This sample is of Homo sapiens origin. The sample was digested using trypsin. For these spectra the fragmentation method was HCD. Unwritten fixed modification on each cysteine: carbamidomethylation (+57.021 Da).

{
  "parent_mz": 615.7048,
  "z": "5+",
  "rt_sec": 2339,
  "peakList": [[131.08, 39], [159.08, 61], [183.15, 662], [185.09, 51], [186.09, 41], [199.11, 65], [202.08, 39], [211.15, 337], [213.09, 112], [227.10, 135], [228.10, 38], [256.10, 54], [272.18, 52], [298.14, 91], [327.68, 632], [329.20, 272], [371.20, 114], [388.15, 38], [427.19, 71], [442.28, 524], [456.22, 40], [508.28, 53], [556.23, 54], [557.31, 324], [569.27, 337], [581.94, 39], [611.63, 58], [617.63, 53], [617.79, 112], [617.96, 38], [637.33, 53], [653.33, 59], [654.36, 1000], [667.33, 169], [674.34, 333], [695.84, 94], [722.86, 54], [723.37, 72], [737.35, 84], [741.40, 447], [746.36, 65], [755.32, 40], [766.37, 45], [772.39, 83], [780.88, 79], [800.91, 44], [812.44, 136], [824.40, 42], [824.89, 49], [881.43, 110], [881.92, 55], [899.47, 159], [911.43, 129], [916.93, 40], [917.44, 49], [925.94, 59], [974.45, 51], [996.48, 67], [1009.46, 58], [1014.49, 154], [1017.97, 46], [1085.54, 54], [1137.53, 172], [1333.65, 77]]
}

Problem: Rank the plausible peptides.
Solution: {"PIPEAEEAQRPEPVGTSSNADSASPDLGPR": 0.99}

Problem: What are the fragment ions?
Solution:
  131.08 int. GT-28
  159.08 int. GT
  183.15 a2
  185.09 int. SP
  186.09 int. NA
  199.11 int. PE-28
  202.08 int. SN
  211.15 b2
  213.09 int. PD
  227.10 int. PE
  272.18 y2
  298.14 int. PEA
  327.68 y6^2+
  329.20 y3
  371.20 y7^2+
  388.15 int. SNAD
  427.19 int. PEAE
  442.28 y4
  508.28 b5
  556.23 int. PEAEE
  557.31 y5
  637.33 b6
  654.36 y6
  674.34 b12^2+
  722.86 b13^2+
  723.37 b13^2+ M+1
  741.40 y7
  766.37 b7
  772.39 b14^2+
  800.91 b15^2+
  812.44 y8
  899.47 y9
  996.48 y10-18
  1014.49 y10
  1085.54 y11

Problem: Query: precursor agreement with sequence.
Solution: The expected m/z is 615.6990, making the error +9.3 ppm.

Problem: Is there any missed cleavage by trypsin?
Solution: Missed sites: 0.

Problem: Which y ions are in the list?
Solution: y2, y3, y4, y5, y6, y7, y8, y9, y10 and y11.